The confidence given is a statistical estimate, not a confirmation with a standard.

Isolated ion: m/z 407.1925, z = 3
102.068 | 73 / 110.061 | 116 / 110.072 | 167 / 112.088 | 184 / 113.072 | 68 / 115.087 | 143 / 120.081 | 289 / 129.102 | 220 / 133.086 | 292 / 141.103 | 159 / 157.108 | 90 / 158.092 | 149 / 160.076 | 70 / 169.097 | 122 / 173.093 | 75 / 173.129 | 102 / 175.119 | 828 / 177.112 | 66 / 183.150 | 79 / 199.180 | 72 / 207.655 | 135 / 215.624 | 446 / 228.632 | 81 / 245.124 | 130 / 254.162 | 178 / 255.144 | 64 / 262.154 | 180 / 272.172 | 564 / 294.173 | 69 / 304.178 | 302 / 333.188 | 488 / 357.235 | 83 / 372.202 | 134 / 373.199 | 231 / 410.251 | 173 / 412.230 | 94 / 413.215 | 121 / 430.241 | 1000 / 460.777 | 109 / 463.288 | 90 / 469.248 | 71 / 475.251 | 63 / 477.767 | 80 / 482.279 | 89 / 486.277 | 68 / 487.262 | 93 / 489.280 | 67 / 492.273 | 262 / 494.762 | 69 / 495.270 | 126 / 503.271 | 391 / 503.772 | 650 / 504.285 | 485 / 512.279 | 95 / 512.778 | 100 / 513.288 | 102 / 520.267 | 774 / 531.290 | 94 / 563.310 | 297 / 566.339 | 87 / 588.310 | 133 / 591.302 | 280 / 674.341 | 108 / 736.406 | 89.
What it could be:
1) RFS(ph)FATPASR	confident
Modifications: phosphorylation on S3
Theoretical neutral mass: 1218.5547 Da
Neutral mass: 1218.556 Da
Peak identities:
102.068 | 73 <unassigned> / 110.061 | 116 <unassigned> / 110.072 | 167 <unassigned> / 112.088 | 184 <immonium R-NH3> / 113.072 | 68 <unassigned> / 115.087 | 143 <unassigned> / 120.081 | 289 <immonium F> / 129.102 | 220 <unassigned> / 133.086 | 292 <unassigned> / 141.103 | 159 <internal-PA-CO> / 157.108 | 90 <y1-H2O> / 158.092 | 149 <y1-NH3> / 160.076 | 70 <unassigned> / 169.097 | 122 <internal-PA> / 173.093 | 75 <internal-AT> / 173.129 | 102 <unassigned> / 175.119 | 828 <y1> / 177.112 | 66 <unassigned> / 183.150 | 79 <unassigned> / 199.180 | 72 <unassigned> / 207.655 | 135 <unassigned> / 215.624 | 446 <y4²⁺> / 228.632 | 81 <unassigned> / 245.124 | 130 <y2-NH3> / 254.162 | 178 <unassigned> / 255.144 | 64 <unassigned> / 262.154 | 180 <y2> / 272.172 | 564 <unassigned> / 294.173 | 69 <unassigned> / 304.178 | 302 <b2> / 333.188 | 488 <y3> / 357.235 | 83 <unassigned> / 372.202 | 134 <unassigned> / 373.199 | 231 <b3-H3PO4> / 410.251 | 173 <unassigned> / 412.230 | 94 <y4-H2O> / 413.215 | 121 <y4-NH3> / 430.241 | 1000 <y4> / 460.777 | 109 <unassigned> / 463.288 | 90 <unassigned> / 469.248 | 71 <unassigned> / 475.251 | 63 <unassigned> / 477.767 | 80 <unassigned> / 482.279 | 89 <unassigned> / 486.277 | 68 <unassigned> / 487.262 | 93 <unassigned> / 489.280 | 67 <unassigned> / 492.273 | 262 <unassigned> / 494.762 | 69 <unassigned> / 495.270 | 126 <unassigned> / 503.271 | 391 <unassigned> / 503.772 | 650 <unassigned> / 504.285 | 485 <unassigned> / 512.279 | 95 <unassigned> / 512.778 | 100 <unassigned> / 513.288 | 102 <unassigned> / 520.267 | 774 <b4-H3PO4> / 531.290 | 94 <y5> / 563.310 | 297 <unassigned> / 566.339 | 87 <unassigned> / 588.310 | 133 <unassigned> / 591.302 | 280 <b5-H3PO4> / 674.341 | 108 <unassigned> / 736.406 | 89 <unassigned>.

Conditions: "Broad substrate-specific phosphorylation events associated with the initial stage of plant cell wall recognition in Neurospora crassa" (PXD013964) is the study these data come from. The sample originates from Neurospora crassa. The study asks how Neurospora crassa changes protein phosphorylation in the first minutes after sensing plant cell wall-related sugars. Sucrose-grown wild-type mycelium was starved briefly, then shifted for 2 min to D-galacturonic acid plus L-rhamnose, D-glucose, D-xylose, cellobiose or glucomannodextrins, or kept for 1 h without carbon, with 4 biological replicates. Global proteome and IMAC-enriched phosphoproteome were measured label-free. Conditions of this sample: strain: FGSC 2489; genotype: wild type; medium: Vogel's salts, pre-grown on 2% sucrose; treatment: D-glucose; dose: 2 mM; time: 2 minute; extract: IMAC phosphopeptide enrichment. Proteolysis was carried out with trypsin. Analysis was carried out on Q Exactive.